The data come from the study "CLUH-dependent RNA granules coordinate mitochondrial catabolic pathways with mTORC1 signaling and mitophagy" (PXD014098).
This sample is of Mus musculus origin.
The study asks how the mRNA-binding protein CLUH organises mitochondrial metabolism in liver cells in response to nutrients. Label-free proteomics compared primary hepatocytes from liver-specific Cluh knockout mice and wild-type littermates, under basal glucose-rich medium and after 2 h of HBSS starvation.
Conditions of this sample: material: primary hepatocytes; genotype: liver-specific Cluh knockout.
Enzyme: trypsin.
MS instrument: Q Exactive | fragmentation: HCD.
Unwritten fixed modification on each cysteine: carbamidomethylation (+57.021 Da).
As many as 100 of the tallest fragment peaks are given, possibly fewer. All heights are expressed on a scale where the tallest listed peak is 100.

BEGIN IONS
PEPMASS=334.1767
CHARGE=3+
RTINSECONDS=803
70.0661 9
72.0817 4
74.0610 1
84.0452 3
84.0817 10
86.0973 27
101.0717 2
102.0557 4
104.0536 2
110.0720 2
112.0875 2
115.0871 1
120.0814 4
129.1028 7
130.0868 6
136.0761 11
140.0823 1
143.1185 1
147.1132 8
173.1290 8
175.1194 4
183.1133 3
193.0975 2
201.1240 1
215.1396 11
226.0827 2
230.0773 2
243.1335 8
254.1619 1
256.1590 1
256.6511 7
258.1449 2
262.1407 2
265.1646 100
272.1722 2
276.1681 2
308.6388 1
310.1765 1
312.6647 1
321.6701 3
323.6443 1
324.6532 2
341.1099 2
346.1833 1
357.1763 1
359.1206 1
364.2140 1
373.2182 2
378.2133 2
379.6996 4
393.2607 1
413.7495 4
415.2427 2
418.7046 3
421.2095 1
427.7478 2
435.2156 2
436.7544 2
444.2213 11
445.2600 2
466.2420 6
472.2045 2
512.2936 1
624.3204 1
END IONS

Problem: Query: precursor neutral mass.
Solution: It is 999.508 Da, since (m/z − 1.00728) × 3 gives that value.

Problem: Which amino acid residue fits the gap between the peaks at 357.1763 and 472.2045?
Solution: It works out to 115.0282, which fits aspartate (D) (residue mass 115.0269).

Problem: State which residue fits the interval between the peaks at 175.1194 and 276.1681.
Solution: The separation is 101.0487, consistent with threonine (T) at residue mass 101.0477.

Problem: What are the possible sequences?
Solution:
1. LENDPRTR	99%

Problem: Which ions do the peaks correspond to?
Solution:
265.1646  y4++
86.0973  Imm-L/I
215.1396  a2+
444.2213  y7++
70.0661  Imm-P
243.1335  b2+
256.6511  y4-NH3++
379.6996  y6++
175.1194  y1+
102.0557  Imm-E
84.0452  Imm-E-H2O
341.1099  END-H2O internal
472.2045  b4+
435.2156  y7-H2O++
276.1681  y2+
112.0875  Imm-R-NH3
230.0773  ND internal
415.2427  y3-NH3+
359.1206  END internal
357.1763  b3+
74.0610  Imm-T
254.1619  PR internal
256.1590  y4-H2O++
512.2936  y4-NH3+

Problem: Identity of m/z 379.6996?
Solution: m/z 379.6996 corresponds to y6++, i.e. the last 6 residues (NDPRTR), charge 2+.

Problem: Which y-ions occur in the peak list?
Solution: y1, y2, y4, y6 and y7.

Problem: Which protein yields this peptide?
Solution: Stress-induced-phosphoprotein 1 (Stip1, Q60864), residues 137 to 144.

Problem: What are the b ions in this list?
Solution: b2, b3 and b4.